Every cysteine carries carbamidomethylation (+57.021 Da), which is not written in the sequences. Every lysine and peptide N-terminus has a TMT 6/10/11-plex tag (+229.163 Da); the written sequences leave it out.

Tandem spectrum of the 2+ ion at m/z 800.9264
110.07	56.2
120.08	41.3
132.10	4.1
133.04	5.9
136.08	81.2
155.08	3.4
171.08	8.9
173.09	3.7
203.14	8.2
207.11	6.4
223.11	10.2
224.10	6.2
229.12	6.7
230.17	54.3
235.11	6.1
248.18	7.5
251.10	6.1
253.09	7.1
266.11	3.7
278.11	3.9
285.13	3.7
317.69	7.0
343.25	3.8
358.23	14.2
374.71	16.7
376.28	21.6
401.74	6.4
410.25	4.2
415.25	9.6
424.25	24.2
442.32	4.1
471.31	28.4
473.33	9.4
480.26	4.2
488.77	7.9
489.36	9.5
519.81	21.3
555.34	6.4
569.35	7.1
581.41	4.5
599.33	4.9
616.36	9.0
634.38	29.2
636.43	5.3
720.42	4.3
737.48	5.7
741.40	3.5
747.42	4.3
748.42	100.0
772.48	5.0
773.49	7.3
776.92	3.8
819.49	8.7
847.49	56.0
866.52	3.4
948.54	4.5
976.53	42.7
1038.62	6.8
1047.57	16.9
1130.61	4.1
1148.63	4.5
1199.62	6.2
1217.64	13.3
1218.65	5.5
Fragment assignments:
  132.10 y1 +L
  203.14 y2 +A
  358.23 b1 +Q
  471.31 b2 +L
  634.38 b3 +Y
  748.42 b4 +N
  847.49 b5 +V
  976.53 b6 +E
  1047.57 b7 +A
  616.36 b3-18
  1130.61 b8-18
  1217.64 b9-18
  720.42 a4
  819.49 a5
  948.54 a6
  155.08 internal AT-18
  173.09 internal AT
  207.11 internal YA-28
  223.11 internal SY-28
  229.12 internal VE
  235.11 internal YA
  251.10 internal SY
  278.11 internal YN
  136.08 imm Y
  230.17 whole tag
Possible identities:
- QLYNVEATSYAL	confident
Chemical formula: C70[13C]4H114N15[15N]O23; Monoisotopic mass: 1599.8347 Da; Intensity explained: 58%; Bonds covered: 9 of 11; Protein match: Complement C3 (C3, P01024); Taxon: Homo sapiens; Measured neutral mass: 1599.838 Da; Specificity: one end was not made by the enzyme

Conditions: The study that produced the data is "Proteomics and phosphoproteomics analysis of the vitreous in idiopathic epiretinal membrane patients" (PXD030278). This sample is of Homo sapiens origin. Conditions of this sample: material: vitreous humor. Proteins were digested with trypsin. MS2 spectra: HCD, acquired on Orbitrap Exploris 480.